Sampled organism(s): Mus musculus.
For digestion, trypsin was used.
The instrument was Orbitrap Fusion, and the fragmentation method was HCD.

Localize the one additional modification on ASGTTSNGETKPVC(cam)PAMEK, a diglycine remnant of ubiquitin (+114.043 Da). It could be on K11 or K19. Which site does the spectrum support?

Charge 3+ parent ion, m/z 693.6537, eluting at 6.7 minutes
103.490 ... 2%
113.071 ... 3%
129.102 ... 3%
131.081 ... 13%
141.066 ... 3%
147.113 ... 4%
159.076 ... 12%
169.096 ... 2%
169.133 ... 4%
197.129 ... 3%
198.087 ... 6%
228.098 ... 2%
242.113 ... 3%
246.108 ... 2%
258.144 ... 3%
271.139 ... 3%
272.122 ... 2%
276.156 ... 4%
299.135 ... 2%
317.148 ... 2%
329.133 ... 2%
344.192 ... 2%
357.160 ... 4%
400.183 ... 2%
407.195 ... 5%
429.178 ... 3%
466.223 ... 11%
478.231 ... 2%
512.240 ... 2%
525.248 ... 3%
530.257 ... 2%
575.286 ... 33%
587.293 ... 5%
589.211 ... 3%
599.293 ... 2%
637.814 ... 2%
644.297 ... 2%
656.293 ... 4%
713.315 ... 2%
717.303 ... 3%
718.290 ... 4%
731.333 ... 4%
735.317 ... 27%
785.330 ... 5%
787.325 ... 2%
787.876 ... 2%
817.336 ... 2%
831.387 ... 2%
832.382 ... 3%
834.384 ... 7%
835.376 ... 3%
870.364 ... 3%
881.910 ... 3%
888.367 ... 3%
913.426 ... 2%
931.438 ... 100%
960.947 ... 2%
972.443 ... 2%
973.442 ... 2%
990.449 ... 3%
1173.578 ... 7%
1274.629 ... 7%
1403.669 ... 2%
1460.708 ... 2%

The modification lies on K11, hence ASGTTSNGETK(gg)PVC(cam)PAMEK. y5+ at 575.286, y6+ at 735.317 and y8+ at 931.438: consistent with K11, not with K19.

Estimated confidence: high, 99%
Peak annotations: 129.102 is y1-H2O+ | 131.081 is a2+ | 141.066 is b2-H2O+ | 147.113 is y1+ | 159.076 is b2+ | 169.096 is PA internal | 169.133 is PV-CO internal | 197.129 is PV internal | 198.087 is b3-H2O+ | 228.098 is SGT-H2O internal | 246.108 is SGT internal | 258.144 is y2-H2O+ | 276.156 is y2+ | 299.135 is b4-H2O+ | 317.148 is b4+ | 344.192 is TK(gg) internal | 357.160 is PVC(cam) internal | 400.183 is b5-H2O+ | 407.195 is y3+ | 429.178 is PAME internal | 466.223 is y8++ | 478.231 is y4+ | 525.248 is PVC(cam)PA internal | 530.257 is GETK(gg) internal | 575.286 is y5+ | 587.293 is y9++ | 637.814 is y10++ | 656.293 is PVC(cam)PAM internal | 717.303 is y6-H2O+ | 718.290 is y6-NH3+ | 735.317 is y6+ | 787.325 is b9-H2O+ | 787.876 is y13++ | 831.387 is y14++ | 834.384 is y7+ | 881.910 is y15++ | 888.367 is b10-H2O+ | 913.426 is y8-H2O+ | 931.438 is y8+ | 960.947 is y17++ | 1173.578 is y9+ | 1274.629 is y10+ | 1403.669 is y11+